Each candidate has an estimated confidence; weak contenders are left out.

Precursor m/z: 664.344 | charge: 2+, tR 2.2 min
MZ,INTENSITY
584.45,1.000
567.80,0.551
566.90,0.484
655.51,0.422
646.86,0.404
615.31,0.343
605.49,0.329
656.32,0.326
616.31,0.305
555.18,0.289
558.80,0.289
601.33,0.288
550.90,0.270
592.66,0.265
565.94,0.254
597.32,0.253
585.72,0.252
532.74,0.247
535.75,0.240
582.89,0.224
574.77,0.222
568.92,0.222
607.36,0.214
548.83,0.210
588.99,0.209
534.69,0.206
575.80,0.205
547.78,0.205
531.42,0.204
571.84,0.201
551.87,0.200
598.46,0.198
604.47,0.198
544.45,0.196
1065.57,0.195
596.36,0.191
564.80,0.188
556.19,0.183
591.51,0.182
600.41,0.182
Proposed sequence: VRKPMDHESTK (fairly high, 90%)
Modified residues: none; Formula: C55H94N18O18S; Bond coverage: 2 of 10; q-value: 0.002; Protein match: Protocadherin Fat 2 (FAT2, Q9NYQ8); Protein's organism: Homo sapiens; Precursor neutral mass: 1326.673 Da
Annotated peaks: 601.33 = y5, 615.31 = y10++, 655.51 = p-H2O++

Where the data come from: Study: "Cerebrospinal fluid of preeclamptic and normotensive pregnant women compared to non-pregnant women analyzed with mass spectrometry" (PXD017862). Organism: Homo sapiens. Recorded for this sample: material: cerebrospinal fluid. Proteolysis: trypsin. MS/MS acquired on Orbitrap Fusion Lumos. Fragment masses are of low resolution, good to about 0.5 m/z.